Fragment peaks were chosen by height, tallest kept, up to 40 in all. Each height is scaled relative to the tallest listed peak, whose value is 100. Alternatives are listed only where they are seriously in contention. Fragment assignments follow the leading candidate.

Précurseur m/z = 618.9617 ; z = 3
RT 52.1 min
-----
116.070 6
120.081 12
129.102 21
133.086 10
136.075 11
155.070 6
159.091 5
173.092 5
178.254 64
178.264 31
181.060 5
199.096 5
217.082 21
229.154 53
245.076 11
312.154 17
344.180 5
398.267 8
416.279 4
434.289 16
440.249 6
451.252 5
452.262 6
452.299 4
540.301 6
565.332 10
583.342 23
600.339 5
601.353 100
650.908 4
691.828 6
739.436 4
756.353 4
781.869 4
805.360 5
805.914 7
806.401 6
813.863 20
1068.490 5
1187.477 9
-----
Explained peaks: [(229.154, "y2 +PI"), (344.180, "y3 +D"), (540.301, "y5 +PV"), (739.436, "y7 +AK"), (245.076, "b2 +DE"), (1187.477, "b10"), (756.353, "b13 2+ +KPV"), (813.863, "b14 2+ +D"), (217.082, "a2"), (312.154, "int. PVD"), (440.249, "int. KPVD"), (159.091, "imm. W")]
Putative peptide: DENTVHM[Oxidation]SWAKPVDPI (probable, 90%)
Calculated monoisotopic mass: 1853.8618 Da
Precursor mass error: +0.8 ppm
Explained intensity: 29%
Bond coverage: 6 of 15
Source protein: Collagen alpha-1(XII) chain (COL12A1, Q99715)
Position in protein: 37-52
Species: Homo sapiens
Observed mass: 1853.863 Da
Residues whose order the peaks leave open: D1-E2, N3-W9, P12-V13, P15-I16

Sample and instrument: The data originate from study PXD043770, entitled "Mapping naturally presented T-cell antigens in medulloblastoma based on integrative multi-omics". Taxon: Homo sapiens. Sample conditions: material: brain tumor tissue; clinical group: medulloblastoma; extract: HLA class II immunoprecipitation (Tü39 and L243). The peptides were not produced by a protease digestion step. Which instrument and fragmentation? Orbitrap Fusion Lumos and HCD.